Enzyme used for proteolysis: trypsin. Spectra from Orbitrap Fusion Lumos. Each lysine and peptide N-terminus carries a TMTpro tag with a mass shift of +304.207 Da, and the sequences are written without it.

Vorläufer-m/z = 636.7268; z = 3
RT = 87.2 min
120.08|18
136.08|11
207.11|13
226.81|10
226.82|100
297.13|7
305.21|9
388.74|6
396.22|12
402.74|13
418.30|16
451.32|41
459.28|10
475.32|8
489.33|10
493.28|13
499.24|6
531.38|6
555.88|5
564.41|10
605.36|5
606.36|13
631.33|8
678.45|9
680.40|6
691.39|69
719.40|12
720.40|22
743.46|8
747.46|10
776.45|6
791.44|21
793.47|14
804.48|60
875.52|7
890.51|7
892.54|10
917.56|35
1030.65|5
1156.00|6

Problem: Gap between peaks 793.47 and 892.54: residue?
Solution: Delta = 99.07; match: valine (V) (residue mass 99.07).

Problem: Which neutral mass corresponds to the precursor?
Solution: That works out to 1907.159 Da: (m/z − 1.00728) × 3.

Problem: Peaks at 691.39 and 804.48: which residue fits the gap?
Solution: The observed gap, 113.09, agrees with the residue mass of leucine or isoleucine (L/I), 113.08.

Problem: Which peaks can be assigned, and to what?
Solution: 451.32 = y1 +K, 564.41 = y2 +L, 678.45 = y3 +N, 793.47 = y4 +D, 892.54 = y5 +V, 475.32 = b2 +GI, 691.39 = b4 +TD, 804.48 = b5 +I, 917.56 = b6 +L, 776.45 = y4-17, 875.52 = y5-17, 305.21 = whole tag

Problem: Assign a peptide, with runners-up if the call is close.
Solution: GITDILVVDNLK
Posterior probability: 0.98
Next best: nothing close